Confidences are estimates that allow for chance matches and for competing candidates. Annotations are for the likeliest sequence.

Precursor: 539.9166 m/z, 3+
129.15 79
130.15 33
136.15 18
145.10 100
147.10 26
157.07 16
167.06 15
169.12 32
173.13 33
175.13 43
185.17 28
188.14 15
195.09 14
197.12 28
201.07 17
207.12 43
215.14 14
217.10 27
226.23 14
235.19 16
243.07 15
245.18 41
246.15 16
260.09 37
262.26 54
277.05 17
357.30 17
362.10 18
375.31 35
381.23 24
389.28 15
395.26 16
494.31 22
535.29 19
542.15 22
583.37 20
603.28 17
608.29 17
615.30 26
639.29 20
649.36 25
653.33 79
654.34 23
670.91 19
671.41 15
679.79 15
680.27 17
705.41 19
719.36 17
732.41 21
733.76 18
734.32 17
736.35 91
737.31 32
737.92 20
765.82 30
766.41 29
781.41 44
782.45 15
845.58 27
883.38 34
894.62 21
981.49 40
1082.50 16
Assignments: imm(Y) 136.15 | b2 145.10 | y1-H2O 157.07 | y1 175.13 | y3++ 188.14 | y2-NH3 245.18 | b3 260.09 | y2 262.26 | y3 375.31 | b4 389.28 | y9++ 542.15 | y10++ 615.30 | y5 653.33 | y5 isotope 654.34 | y11++ 679.79 | y13++ 765.82 | y6 781.41 | y6 isotope 782.45 | y7 894.62 | y8 981.49 | y9 1082.50
Best hit: SGDEM[+15.9949]TSLKDYISR
Confidence: 99%
Monoisotopic mass: 1616.7352 Da; Bond coverage: 12 of 13; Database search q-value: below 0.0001; Order taken from the database: D10-Y11

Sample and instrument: The material is from Prymnesium parvum. Sample conditions: strain: 12B1; material: lyophilized cell pellet; extract: tryptic peptides (urea/SDS lysate). Enzymatic digestion was performed using trypsin. Measured on Orbitrap Fusion (HCD). Low-resolution MS/MS; allow 0.5 m/z on fragment masses.